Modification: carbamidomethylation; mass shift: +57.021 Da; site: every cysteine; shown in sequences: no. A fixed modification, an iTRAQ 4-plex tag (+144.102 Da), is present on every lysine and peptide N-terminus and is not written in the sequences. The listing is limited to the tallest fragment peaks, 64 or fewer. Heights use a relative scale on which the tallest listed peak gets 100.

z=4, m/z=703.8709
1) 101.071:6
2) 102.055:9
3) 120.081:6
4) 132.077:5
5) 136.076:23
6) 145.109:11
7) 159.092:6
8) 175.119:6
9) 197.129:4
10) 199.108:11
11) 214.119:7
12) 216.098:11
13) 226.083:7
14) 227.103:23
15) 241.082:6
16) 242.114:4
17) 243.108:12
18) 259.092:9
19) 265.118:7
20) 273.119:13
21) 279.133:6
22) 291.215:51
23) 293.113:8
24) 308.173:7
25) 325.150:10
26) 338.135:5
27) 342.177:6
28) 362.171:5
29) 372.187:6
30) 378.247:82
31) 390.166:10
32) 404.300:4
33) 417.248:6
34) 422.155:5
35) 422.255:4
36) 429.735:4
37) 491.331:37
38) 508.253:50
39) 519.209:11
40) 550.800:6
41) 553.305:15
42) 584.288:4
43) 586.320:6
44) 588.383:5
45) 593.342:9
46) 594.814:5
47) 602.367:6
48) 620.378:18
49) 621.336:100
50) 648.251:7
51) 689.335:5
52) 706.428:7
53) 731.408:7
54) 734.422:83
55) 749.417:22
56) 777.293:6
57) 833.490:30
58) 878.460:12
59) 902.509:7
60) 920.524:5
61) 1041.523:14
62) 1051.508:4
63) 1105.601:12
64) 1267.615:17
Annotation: 291.215 y1 +K, 378.247 y2 +S, 491.331 y3 +I, 620.378 y4 +E, 749.417 y5 +E, 878.460 y6 +E, 1041.523 y7 +Y, 1267.615 y9 +PE, 308.173 b1 +Y, 508.253 b3 +AE, 621.336 b4 +L, 734.422 b5 +L, 833.490 b6 +V, 920.524 b7 +S, 1105.601 b9 +QG, 602.367 y4-H2O, 731.408 y5-H2O, 689.335 y10-H2O++, 902.509 b7-H2O, 593.342 a4, 706.428 a5, 199.108 int PE-CO, 214.119 int VN, 216.098 int SQ, 227.103 int PE, 241.082 int EE-H2O, 243.108 int NQ, 259.092 int EE, 265.118 int EY-CO, 273.119 int SQG, 293.113 int EY, 342.177 int VNQ, 372.187 int VSQG, 390.166 int PEY, 422.155 int EYE, 519.209 int PEYE, 648.251 int PEYEE, 777.293 int PEYEEE, 101.071 immonium Q, 102.055 immonium E, 136.076 immonium Y, 145.109 cleaved tag
Hits:
  YAELLVSQGVVNQPEYEEEISK [confident, 99%]
Mods: only the fixed ones
Intensity explained: 86%
Backbone bonds with an ion: 15 of 21
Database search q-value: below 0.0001
Species: Mus musculus

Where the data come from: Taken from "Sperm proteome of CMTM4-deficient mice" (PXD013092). The specimen is from Mus musculus. Recorded for this sample: material: sperm; itraq mix: Cmtm4 knockout and wild type. The protein sample was treated with trypsin for digestion. Instrument = Q Exactive.